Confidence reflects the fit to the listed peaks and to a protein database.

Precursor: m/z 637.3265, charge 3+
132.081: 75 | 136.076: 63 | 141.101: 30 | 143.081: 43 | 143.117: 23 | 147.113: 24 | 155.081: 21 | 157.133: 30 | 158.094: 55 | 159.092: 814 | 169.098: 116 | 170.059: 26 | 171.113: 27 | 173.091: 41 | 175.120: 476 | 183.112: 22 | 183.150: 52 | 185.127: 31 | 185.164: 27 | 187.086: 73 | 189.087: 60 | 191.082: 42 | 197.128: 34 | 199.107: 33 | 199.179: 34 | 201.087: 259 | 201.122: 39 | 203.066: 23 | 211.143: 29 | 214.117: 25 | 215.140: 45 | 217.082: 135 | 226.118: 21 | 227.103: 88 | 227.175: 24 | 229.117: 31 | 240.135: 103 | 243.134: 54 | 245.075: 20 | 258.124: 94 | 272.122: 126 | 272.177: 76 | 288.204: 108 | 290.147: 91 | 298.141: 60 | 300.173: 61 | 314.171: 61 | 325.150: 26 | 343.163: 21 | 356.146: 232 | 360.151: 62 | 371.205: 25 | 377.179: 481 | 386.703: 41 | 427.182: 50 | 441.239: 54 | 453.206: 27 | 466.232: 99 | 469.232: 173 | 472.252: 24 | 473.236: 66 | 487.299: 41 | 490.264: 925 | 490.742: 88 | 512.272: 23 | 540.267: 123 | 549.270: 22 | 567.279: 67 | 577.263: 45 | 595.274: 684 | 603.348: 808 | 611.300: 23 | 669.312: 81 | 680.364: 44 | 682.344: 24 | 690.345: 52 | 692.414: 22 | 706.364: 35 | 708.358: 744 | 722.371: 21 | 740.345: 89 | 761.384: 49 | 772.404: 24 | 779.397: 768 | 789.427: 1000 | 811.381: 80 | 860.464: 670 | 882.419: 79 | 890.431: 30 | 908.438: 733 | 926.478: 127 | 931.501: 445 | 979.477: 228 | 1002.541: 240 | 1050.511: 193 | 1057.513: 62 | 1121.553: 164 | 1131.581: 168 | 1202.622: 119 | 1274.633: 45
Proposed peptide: PAAPEEIAEAAAWLLSDR (0.99)
Modifications: none
Chemical formula: C85H132N22O28
Calculated mass: 1908.9581 Da
Intensity explained: 87%
Source protein: 2,5-dichloro-2,5-cyclohexadiene-1,4-diol dehydrogenase (linC3, A0ABY3Z486)
Residues: 249-266
Organism: Streptomyces rimosus
Interpreted peaks:
y1	175.120
y2	290.147
y3	377.179
y4	490.264
y5	603.348
y6	789.427
y7	860.464
y8	931.501
y9	1002.541
y10	1131.581
y11	1202.622
b2	169.098
b3	240.135
b5	466.232
b6	595.274
b7	708.358
b8	779.397
b9	908.438
b10	979.477
b11	1050.511
b12	1121.553
y1-NH3	158.094
y3-NH3	360.151
y4-H2O	472.252
y4-NH3	473.236
y6-NH3	772.404
y6-NH3 2+	386.703
b6-H2O	577.263
b7-H2O	690.345
b8-H2O	761.384
b9-H2O	890.431
a2	141.101
a6	567.279
a7	680.364
int AA	143.081
int IA-CO	157.133
int AE-CO	173.091
int LS-H2O	183.112
int IA	185.127
int PE-CO	199.107
int LL-CO	199.179
int AE	201.087
int LS	201.122
int SD	203.066
int AAA	214.117
int EI-CO	215.140
int PE	227.103
int LL	227.175
int EI	243.134
int AW	258.124
int WL-CO	272.177
int APE	298.141
int WL	300.173
int EIA	314.171
int AEAA	343.163
int PEE	356.146
int APEE	427.182
int PEEI	469.232
int PEEIA	540.267
int PEEIAE	669.312
imm. W	159.092

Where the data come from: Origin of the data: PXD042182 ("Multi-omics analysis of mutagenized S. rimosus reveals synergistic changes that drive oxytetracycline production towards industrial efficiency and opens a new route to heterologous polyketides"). Sample organism: Streptomyces rimosus subsp. rimosus. Experimental condition: material: cells. Peptides were generated by digestion with trypsin. Acquired on Q Exactive HF. These are deconvoluted peaks, so an ion of higher charge, the precursor included, can appear at its 1+ m/z.